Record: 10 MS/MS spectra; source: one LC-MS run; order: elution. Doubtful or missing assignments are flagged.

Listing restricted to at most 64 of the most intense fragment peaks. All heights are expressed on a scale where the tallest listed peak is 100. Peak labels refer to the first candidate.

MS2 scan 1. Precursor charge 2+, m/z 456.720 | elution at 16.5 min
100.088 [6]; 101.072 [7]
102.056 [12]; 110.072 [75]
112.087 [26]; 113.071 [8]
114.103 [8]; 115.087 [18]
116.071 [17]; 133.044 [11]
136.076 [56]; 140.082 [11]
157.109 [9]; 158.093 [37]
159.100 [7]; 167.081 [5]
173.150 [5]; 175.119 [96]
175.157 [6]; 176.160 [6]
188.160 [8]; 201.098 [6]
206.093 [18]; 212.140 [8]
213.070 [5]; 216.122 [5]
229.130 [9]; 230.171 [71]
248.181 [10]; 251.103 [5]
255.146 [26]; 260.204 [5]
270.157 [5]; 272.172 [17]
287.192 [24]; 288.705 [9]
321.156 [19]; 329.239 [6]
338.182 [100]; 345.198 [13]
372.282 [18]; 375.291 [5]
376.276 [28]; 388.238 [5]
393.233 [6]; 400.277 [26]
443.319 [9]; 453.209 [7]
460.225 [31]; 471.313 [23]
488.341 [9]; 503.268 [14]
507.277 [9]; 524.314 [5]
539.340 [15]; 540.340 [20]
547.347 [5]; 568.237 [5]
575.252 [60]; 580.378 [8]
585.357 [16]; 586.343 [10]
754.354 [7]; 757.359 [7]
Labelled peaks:
ion	m/z
y1	175.119
y2	338.182
b5	575.252
y1-H2O	157.109
y1-NH3	158.093
y2-NH3	321.156
imm. R-NH3	112.087
imm. Y	136.076
Best candidate: [+42.0106]-M[+15.9949]NAVTYR 70%; alternatively other 30%

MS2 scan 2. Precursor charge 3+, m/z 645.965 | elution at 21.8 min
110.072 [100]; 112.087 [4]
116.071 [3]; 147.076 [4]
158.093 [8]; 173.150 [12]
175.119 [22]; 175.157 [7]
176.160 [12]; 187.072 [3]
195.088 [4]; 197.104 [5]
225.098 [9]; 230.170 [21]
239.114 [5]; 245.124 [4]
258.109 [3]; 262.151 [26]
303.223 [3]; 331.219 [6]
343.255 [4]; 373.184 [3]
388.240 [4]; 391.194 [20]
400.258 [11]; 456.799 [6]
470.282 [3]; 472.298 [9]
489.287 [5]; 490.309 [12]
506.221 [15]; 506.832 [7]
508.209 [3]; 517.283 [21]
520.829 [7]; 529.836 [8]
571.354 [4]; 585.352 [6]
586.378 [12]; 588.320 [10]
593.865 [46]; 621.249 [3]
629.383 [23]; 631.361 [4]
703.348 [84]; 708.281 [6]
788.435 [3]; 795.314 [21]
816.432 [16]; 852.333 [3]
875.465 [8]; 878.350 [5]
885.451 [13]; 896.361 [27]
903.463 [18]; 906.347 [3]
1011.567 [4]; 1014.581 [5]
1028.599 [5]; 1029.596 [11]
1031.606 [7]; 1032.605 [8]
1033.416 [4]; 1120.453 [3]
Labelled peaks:
ion	m/z
y1	175.119
y2	262.151
y3	391.194
y4	506.221
y5	621.249
y6	708.281
y7	795.314
y8	896.361
y9	1033.416
y10	1120.453
b1	331.219
b2	388.240
b3	517.283
b4	588.320
b5	703.348
b6	816.432
b7	903.463
y1-NH3	158.093
y2-NH3	245.124
y3-H2O	373.184
y8-H2O	878.350
y9-H2O++	508.209
b7-H2O	885.451
a1	303.223
a3	489.287
a6	788.435
a7	875.465
int GE	187.072
int SH-CO	197.104
int SH	225.098
int HT	239.114
int GEA	258.109
imm. H	110.072
imm. R-NH3	112.087
cleaved tag	230.170
Best candidate: [+229.1629]-TGEADLSHTSSDDESR 99%

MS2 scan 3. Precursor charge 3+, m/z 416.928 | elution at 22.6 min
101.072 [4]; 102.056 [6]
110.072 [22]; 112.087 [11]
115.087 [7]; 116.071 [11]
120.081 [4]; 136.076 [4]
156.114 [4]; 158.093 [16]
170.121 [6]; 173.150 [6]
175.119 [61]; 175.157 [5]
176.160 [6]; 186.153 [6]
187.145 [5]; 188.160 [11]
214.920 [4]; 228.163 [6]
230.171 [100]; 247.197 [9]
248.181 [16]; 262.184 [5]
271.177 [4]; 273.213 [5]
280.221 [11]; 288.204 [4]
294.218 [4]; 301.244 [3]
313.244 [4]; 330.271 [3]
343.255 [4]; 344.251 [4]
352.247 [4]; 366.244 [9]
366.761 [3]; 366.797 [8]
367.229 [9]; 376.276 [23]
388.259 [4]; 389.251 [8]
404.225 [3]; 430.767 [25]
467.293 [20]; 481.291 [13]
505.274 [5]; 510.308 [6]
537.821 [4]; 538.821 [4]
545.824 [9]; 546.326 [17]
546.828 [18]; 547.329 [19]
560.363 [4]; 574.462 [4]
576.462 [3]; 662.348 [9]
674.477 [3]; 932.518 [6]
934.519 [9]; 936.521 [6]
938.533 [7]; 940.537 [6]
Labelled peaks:
ion	m/z
y1	175.119
y2	288.204
y3	389.251
y6	662.348
b1++	294.218
b3++	366.244
b4++	430.767
b5++	481.291
y1-NH3	158.093
y2-NH3	271.177
imm. E	102.056
imm. R-NH3	112.087
cleaved tag	230.171
Best candidate: [+229.1629]-K[+229.1629]GSETLR 98%

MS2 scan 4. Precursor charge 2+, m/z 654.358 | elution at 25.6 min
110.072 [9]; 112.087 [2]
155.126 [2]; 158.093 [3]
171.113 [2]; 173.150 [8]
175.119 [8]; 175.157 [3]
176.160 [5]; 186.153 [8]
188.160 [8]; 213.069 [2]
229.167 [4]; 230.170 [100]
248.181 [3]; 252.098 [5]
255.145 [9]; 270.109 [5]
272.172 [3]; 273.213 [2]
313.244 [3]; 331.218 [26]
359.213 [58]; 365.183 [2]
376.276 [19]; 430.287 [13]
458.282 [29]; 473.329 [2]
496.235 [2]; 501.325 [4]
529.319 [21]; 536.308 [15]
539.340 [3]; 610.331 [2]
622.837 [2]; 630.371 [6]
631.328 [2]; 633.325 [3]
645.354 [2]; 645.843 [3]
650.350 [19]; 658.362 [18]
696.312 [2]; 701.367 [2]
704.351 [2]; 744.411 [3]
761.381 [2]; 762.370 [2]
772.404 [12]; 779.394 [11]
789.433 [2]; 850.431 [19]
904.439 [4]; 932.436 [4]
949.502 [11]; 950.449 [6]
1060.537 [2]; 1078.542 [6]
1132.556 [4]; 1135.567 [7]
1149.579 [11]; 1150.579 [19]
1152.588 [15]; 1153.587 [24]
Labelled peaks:
ion	m/z
y1	376.276
y2	536.308
y3	650.350
y4	779.394
y5	850.431
y6	949.502
b1	359.213
b2	458.282
b3	529.319
b4	658.362
b5	772.404
b6	932.436
y3-NH3	633.325
y4-H2O	761.381
y4-NH3	762.370
a1	331.218
a2	430.287
a3	501.325
a4	630.371
a5	744.411
a6	904.439
precursor-H2O++	645.354
precursor-NH3++	645.843
int VA	171.113
cleaved tag	230.170
Best candidate: [+229.1629]-EVAENC[+57.0215]K[+229.1629] 99%

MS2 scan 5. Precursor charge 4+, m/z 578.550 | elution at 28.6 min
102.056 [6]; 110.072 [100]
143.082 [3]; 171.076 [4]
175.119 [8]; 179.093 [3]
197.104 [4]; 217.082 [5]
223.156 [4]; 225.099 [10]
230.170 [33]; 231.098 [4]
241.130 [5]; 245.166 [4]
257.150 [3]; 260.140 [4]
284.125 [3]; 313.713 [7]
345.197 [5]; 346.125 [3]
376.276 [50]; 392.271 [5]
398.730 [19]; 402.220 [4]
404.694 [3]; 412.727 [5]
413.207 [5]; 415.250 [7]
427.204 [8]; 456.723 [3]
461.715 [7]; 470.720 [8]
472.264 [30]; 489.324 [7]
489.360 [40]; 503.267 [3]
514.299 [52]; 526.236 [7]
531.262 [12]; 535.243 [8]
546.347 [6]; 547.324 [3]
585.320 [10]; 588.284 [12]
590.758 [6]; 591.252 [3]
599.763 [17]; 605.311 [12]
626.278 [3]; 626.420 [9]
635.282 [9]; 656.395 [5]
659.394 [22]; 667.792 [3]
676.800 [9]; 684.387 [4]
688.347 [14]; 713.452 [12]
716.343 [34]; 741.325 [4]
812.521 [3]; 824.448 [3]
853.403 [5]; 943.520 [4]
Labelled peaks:
ion	m/z
y1	376.276
y2	489.360
y3	626.420
y3++	313.713
y4	713.452
y5	812.521
b1	345.197
b2	402.220
b3	531.262
b4	588.284
b5	716.343
b6	853.403
b6++	427.204
b7++	470.720
b8++	535.243
b9++	599.763
b10++	635.282
b7-H2O++	461.715
b8-H2O++	526.236
b9-H2O++	590.758
b9-NH3++	591.252
b10-H2O++	626.278
b11-H2O++	676.800
b12-H2O++	741.325
a3	503.267
a5	688.347
int HS-CO	197.104
int SE	217.082
int HS	225.099
int TE	231.098
int SEE	346.125
imm. E	102.056
imm. H	110.072
cleaved tag	230.170
Best candidate: [+229.1629]-DGEGQHSEEATEVSHIK[+229.1629] 90%

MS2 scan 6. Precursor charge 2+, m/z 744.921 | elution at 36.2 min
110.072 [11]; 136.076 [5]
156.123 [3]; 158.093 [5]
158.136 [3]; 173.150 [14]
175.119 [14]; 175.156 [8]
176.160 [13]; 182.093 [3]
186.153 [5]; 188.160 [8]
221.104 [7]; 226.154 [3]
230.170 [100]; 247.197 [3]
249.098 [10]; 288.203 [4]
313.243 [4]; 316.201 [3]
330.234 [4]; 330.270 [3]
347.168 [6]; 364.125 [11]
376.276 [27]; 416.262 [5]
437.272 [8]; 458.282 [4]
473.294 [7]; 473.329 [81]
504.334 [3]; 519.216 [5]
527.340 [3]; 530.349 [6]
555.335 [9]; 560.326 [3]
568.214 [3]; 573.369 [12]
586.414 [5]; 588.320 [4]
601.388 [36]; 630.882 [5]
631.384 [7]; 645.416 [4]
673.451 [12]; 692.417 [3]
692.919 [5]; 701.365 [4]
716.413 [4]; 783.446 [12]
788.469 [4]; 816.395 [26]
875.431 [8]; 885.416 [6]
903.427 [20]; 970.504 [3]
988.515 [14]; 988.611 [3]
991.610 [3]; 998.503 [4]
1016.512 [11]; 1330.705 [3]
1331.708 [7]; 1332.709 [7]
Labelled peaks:
ion	m/z
y1	376.276
y2	473.329
y3	586.414
y4	673.451
y5	788.469
y6++	573.369
y7++	630.882
b4	701.365
b5	816.395
b6	903.427
b7	1016.512
b6-H2O	885.416
b7-H2O	998.503
a6	875.431
a7	988.515
int K[+229.1629]DS	560.326
int DDK[+229.1629]	588.320
cleaved tag	230.170
y7++ M+1	631.384
Best candidate: [+42.0106]-ADDK[+229.1629]DSLPK[+229.1629] 99%

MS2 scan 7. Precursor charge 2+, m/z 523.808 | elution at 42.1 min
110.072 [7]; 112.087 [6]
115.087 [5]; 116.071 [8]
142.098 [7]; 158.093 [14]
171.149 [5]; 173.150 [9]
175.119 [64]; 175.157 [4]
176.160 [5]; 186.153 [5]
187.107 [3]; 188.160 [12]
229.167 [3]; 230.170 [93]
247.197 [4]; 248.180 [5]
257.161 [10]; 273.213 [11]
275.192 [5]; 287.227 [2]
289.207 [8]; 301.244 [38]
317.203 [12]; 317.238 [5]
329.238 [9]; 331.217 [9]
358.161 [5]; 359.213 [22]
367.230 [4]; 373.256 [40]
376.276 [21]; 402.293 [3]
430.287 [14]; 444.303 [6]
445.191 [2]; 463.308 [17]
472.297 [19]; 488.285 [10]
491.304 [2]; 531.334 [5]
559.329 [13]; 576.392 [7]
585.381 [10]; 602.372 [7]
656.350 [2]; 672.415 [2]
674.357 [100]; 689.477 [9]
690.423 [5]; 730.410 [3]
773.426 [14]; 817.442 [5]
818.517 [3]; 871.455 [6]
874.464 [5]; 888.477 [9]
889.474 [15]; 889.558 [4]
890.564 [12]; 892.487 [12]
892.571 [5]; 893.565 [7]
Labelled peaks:
ion	m/z
y1	175.119
y3	373.256
y4	488.285
y6	730.410
b1	317.203
b2	430.287
b3	559.329
b4	674.357
b5	773.426
y1-NH3	158.093
y2-NH3	257.161
b4-H2O	656.350
a1	289.207
a2	402.293
a3	531.334
int LED	358.161
imm. R-NH3	112.087
cleaved tag	230.170
Best candidate: [+229.1629]-SLEDVVR 99%

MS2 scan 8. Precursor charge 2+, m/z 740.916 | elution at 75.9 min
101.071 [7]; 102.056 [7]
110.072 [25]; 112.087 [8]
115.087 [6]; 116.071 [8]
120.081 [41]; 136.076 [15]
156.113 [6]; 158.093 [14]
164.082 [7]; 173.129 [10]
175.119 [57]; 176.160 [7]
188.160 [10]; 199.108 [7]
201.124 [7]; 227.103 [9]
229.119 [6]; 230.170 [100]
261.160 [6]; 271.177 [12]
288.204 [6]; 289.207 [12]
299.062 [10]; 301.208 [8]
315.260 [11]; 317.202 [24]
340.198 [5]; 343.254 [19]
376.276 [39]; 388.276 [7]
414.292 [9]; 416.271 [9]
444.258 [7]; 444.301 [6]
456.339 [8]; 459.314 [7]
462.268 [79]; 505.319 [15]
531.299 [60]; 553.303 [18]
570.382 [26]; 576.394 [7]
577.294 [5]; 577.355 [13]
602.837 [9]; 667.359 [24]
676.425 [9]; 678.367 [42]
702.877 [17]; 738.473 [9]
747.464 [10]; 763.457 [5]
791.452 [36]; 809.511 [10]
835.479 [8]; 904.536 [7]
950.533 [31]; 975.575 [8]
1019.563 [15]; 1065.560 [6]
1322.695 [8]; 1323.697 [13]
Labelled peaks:
ion	m/z
y1	175.119
y2	288.204
y4	462.268
y5	577.294
y8	950.533
y9	1065.560
b1	317.202
b2	416.271
b3	531.299
b4	678.367
b5	791.452
b6	904.536
b7	1019.563
y1-NH3	158.093
y2-NH3	271.177
y4-H2O	444.258
a1	289.207
a2	388.276
a5	763.457
int SL-CO	173.129
int SL	201.124
int LD	229.119
int FL	261.160
imm. R-NH3	112.087
imm. F	120.081
cleaved tag	230.170
Best candidate: [+229.1629]-SVDFLLDSSLR 99%

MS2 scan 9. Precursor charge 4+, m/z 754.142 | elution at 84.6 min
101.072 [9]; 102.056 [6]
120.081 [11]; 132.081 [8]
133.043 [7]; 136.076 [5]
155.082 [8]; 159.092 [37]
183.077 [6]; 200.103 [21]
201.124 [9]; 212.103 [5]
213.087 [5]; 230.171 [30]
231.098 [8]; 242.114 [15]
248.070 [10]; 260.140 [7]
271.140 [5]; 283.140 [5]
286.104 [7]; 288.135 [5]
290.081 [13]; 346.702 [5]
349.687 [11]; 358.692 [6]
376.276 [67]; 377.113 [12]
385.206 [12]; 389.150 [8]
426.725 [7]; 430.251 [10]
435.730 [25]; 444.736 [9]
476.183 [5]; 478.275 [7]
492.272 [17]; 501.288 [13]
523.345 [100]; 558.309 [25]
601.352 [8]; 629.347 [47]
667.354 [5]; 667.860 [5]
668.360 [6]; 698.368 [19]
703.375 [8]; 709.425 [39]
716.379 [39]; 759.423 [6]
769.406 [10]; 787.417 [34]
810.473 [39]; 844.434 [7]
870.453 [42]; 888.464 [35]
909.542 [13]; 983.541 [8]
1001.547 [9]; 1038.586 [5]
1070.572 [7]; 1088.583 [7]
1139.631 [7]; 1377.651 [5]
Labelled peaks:
ion	m/z
y1	376.276
y2	523.345
y3	709.425
y4	810.473
y5	909.542
y6	1038.586
y7	1139.631
b2	430.251
b3	501.288
b4	558.309
b5	629.347
b6	716.379
b7	787.417
b8	888.464
b9	1001.547
b10	1088.583
b12	1377.651
y3-NH3++	346.702
b6-H2O	698.368
b8-H2O	870.453
b9-H2O	983.541
b10-H2O	1070.572
a5	601.352
a7	759.423
int AQ	200.103
int LS	201.124
int TE-H2O	213.087
int TE	231.098
int SC[+57.0215]	248.070
int TW-CO	260.140
int AQA	271.140
int TW	288.135
int C[+57.0215]E	290.081
int SC[+57.0215]E	377.113
int C[+57.0215]EV	389.150
int SC[+57.0215]EV	476.183
imm. Q	101.072
imm. E	102.056
imm. F	120.081
imm. C(cam)	133.043
imm. W	159.092
cleaved tag	230.171
Best candidate: [+229.1629]-AEAGASATLSC[+57.0215]EVAQAQTEVTWFK[+229.1629] 99%

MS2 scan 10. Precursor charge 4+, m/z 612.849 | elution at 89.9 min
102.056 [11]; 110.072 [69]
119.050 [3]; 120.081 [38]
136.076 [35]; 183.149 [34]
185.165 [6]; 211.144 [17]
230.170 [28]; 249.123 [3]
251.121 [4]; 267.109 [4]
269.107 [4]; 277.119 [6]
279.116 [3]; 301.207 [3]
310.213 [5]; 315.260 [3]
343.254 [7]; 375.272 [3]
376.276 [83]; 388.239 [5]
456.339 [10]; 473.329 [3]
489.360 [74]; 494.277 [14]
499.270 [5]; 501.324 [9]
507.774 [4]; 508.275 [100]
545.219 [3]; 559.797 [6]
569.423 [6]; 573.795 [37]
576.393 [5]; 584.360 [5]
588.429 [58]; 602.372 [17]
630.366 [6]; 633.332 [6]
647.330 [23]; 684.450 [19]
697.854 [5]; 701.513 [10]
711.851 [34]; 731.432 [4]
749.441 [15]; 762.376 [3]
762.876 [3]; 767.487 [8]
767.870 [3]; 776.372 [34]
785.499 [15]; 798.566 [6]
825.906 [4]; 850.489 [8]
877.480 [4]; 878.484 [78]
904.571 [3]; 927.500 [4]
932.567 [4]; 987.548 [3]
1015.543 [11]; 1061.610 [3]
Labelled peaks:
ion	m/z
y1	376.276
y2	489.360
y3	588.429
y4	701.513
y5	798.566
b1	301.207
b2	388.239
b3	501.324
b4	602.372
b5	749.441
b6	878.484
b7	1015.543
b7++	508.275
b8++	573.795
b9++	647.330
b10++	711.851
b11++	776.372
b12++	825.906
b4-H2O	584.360
b5-H2O	731.432
b7-H2O++	499.270
a3	473.329
a6	850.489
a7	987.548
int PI-CO	183.149
int PI	211.144
int TF	249.123
int MF-CO	251.121
int EH	267.109
int HM	269.107
int FE	277.119
int MF	279.116
int VPI	310.213
int FEHM	545.219
imm. E	102.056
imm. H	110.072
imm. F	120.081
cleaved tag	230.170
Best candidate: [+229.1629]-ASITFEHMFEEVPIVIK[+229.1629] 99%

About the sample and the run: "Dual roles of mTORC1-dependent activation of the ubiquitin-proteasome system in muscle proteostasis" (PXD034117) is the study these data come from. The sample was obtained from Mus musculus. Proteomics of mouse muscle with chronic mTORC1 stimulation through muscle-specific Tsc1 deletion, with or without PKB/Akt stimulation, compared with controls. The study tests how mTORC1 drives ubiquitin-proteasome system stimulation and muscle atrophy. Conditions of this sample: material: skeletal muscle. The peptides result from digestion with trypsin. The data come from Q Exactive HF.